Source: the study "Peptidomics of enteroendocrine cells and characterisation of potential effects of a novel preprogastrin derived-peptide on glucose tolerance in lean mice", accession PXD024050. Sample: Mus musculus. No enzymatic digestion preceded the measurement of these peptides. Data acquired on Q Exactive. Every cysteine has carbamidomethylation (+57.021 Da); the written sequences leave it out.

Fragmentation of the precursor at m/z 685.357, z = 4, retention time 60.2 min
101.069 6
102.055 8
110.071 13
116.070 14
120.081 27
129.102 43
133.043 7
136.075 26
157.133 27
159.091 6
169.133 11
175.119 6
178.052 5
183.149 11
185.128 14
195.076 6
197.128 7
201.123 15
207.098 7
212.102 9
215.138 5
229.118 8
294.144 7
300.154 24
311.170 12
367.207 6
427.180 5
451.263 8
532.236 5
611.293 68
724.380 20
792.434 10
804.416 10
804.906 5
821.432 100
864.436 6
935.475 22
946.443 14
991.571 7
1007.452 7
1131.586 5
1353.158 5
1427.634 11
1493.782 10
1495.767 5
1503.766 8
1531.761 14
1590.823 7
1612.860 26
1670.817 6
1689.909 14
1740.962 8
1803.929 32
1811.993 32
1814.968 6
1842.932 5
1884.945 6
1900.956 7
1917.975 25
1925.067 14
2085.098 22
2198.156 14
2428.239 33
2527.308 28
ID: NPVDDICIAKPRDIPVNPLCIYR
Reliability: very high
Chemical formula: C120H196N34O35S2
Explained intensity: 66%
Cleavages seen: 15 of 22
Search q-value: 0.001
Protein match: Antithrombin-III (Serpinc1, P32261)
Organism: Mus musculus
Stretches of unproven order: N1-P2, P11-I14, P15-V16, I21-Y22
Matched peaks: y1 = 175.119, y3 = 451.263, y4 = 611.293, y5 = 724.380, y6 = 821.432, y7 = 935.475, y9 = 1131.586, y13 = 1612.860, y14 = 1740.962, y15 = 1811.993, y16 = 1925.067, y17 = 2085.098, y18 = 2198.156, y20 = 2428.239, y21 = 2527.308, b2 = 212.102, b3 = 311.170, b14 2+ = 804.416, b16 = 1803.929, b17 = 1917.975, b2-NH3 = 195.076, b3-NH3 = 294.144, b17-NH3 = 1900.956, int IA-CO = 157.133, int PV-CO = 169.133, int IA = 185.128, int PV = 197.128, int DI-CO = 201.123, int DI = 229.118, int PVDD = 427.180, immonium C(cam) = 133.043, immonium Y = 136.075